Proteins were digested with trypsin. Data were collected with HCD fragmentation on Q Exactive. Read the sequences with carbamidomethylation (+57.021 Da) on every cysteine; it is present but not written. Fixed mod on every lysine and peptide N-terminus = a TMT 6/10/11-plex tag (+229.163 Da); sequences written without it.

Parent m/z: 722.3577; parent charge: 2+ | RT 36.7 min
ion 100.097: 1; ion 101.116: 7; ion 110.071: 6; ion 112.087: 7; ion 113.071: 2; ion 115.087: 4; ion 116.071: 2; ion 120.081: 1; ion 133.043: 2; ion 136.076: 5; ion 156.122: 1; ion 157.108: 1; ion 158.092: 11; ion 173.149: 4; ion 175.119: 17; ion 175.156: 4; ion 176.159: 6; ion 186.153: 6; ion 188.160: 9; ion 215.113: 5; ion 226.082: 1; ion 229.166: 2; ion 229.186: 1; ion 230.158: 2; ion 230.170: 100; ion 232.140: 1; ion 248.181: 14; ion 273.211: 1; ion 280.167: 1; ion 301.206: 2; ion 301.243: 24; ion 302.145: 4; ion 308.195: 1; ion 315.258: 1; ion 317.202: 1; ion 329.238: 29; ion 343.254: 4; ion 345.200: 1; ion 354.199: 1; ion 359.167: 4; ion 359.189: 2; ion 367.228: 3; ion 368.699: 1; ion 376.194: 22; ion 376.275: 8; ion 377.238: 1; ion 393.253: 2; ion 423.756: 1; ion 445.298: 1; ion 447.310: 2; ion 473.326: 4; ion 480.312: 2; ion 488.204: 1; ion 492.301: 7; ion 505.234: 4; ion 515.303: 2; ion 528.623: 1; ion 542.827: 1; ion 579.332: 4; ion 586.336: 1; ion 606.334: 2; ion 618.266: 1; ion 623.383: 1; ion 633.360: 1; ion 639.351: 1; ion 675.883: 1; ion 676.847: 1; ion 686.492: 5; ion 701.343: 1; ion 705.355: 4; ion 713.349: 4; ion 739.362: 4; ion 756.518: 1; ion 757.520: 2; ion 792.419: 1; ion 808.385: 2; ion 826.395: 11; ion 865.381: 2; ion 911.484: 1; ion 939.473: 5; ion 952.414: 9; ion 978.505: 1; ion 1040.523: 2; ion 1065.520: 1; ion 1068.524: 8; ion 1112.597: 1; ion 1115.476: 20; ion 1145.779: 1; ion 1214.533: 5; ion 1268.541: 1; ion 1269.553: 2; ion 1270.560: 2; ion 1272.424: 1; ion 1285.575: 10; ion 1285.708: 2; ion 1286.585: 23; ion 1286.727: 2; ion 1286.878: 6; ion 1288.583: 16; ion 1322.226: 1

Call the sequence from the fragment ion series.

Neutral precursor mass: 1442.701 Da, from m/z 722.3577 at charge 2+.

Beginning at water plus a proton (19.018), read the y ions from the C-terminus:
y1 175.119: +156.101 = R
y2 232.140: +57.021 = G
y4 376.194: +144.054 = a gap (could be G + S, in either order)
y5 505.234: +129.040 = E
y7 705.355: +200.121 = a gap (could be L/I + S, or T + V, in either order)
y8 865.381: +160.026 = C(+57.02)
y9 952.414: +87.033 = S
y10 1115.476: +163.062 = Y
Beyond the last y ion, up to the whole peptide (MH+): 328.23 = V with the terminal +229.16

b ladder as read from the N-terminus, with a proton (1.007) as the base:
b1 329.238: +328.231 = V with the terminal +229.16
b2 492.301: +163.063 = Y
b3 579.332: +87.031 = S
b4 739.362: +160.030 = C(+57.02)
b5 826.395: +87.033 = S
b6 939.473: +113.078 = L/I
b7 1068.524: +129.051 = E

Together the steps give VYSCSLE[144.054]GR, with each open stretch written as its mass. Mass does not tell L from I, so L stands for either.

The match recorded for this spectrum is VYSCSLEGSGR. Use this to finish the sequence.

GS weighs 144.053, for the gap of 144.054.
Peptide mass: 1442.703 Da (calculated).

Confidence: secure, 99%
Fragment annotation: 112.09 R-NH3 immonium; 133.04 C(cam) immonium; 136.08 Y immonium; 157.11 y1-H2O; 158.09 y1-NH3; 175.12 y1; 215.11 y2-NH3; 230.17 intact tag; 232.14 y2; 301.24 a1; 302.15 y3-NH3; 329.24 b1; 359.17 y4-NH3; 376.19 y4; 488.20 y5-NH3; 492.30 b2; 505.23 y5; 579.33 b3; 705.36 y7; 713.35 prec-H2O 2+; 739.36 b4; 808.39 b5-H2O; 826.40 b5; 865.38 y8; 911.48 a6; 939.47 b6; 952.41 y9; 1040.52 a7; 1068.52 b7; 1115.48 y10